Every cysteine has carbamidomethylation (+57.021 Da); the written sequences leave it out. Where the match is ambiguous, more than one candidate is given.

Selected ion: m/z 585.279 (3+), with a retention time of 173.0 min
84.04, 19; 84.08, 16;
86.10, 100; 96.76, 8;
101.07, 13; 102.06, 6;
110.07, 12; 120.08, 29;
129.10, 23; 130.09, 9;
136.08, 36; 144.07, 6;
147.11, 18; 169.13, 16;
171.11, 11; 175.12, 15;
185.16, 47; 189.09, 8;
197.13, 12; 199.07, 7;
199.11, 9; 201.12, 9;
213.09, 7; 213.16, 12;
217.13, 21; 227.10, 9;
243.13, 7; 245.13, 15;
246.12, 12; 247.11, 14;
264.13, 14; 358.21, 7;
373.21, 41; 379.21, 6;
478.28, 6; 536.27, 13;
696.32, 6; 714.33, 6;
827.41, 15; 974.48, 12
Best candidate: QYPTQDATSFHVFGR
Confidence in the match: 60%
Precursor neutral mass: 1752.815 Da
Fragment annotation:
136.08: immonium Y
120.08: immonium F
84.04: immonium Q-NH3
175.12: y1
264.13: a2
101.07: a1
110.07: immonium H
478.28: y4
379.21: y3

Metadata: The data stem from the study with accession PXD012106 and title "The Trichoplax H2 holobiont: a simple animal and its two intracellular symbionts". The origin of the sample is Trichoplax sp. H2. Protein cleavage by trypsin. Peptides were fragmented with HCD and the spectra were recorded on Q Exactive.